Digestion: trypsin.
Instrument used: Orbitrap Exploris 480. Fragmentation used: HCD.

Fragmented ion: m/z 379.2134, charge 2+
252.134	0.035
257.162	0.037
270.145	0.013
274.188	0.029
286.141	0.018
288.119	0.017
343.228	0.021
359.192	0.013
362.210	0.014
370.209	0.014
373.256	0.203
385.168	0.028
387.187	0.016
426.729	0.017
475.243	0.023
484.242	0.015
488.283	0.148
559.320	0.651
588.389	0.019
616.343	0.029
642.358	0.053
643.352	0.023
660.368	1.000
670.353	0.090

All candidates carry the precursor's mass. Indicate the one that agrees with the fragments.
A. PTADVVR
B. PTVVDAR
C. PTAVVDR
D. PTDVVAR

Choice A, PTADVVR. Ion matches (b and y): 8 for A, 2 for B, 4 for C and 2 for D.

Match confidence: confident
Marked peaks: 252.13 b3-H2O; 257.16 y2-NH3; 270.15 b3; 274.19 y2; 286.14 internal ADV; 288.12 internal TAD; 370.21 p-H2O++; 373.26 y3; 385.17 b4; 387.19 internal TADV; 484.24 b5; 488.28 y4; 559.32 y5; 642.36 y6-H2O; 660.37 y6